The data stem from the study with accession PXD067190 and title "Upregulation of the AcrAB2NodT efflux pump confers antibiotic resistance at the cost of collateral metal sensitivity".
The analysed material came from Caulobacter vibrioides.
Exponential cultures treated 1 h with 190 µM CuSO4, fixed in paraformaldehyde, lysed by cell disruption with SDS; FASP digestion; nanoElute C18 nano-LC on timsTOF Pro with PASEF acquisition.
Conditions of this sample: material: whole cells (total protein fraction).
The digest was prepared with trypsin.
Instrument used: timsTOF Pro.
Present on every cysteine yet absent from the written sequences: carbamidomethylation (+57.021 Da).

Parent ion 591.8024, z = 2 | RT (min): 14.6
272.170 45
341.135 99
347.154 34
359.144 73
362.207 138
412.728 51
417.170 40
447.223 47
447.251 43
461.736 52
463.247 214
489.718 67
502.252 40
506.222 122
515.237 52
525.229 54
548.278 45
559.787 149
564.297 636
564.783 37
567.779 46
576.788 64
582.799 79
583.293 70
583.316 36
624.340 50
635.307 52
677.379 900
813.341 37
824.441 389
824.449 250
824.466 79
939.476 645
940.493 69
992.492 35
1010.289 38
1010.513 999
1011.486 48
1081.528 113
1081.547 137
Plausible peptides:
1. TAADFITTGSAK	almost certain, 99%
Mods: none
Matched intensity: 70%
Cleavages seen: 7 of 11
From protein: 3-oxoacyl-(Acyl-carrier-protein) synthase III, putative (CC_1442, Q9A8B2)
Residues: 186-197
Identified fragments: 347.154 internal TTGS; 362.207 internal FIT; 412.728 y8++; 447.223 internal ADFI; 463.247 y5; 506.222 b5; 564.297 y6; 582.799 p-H2O++; 583.293 p-NH3++; 677.379 y7; 824.449 y8; 939.476 y9; 1010.513 y10; 1081.547 y11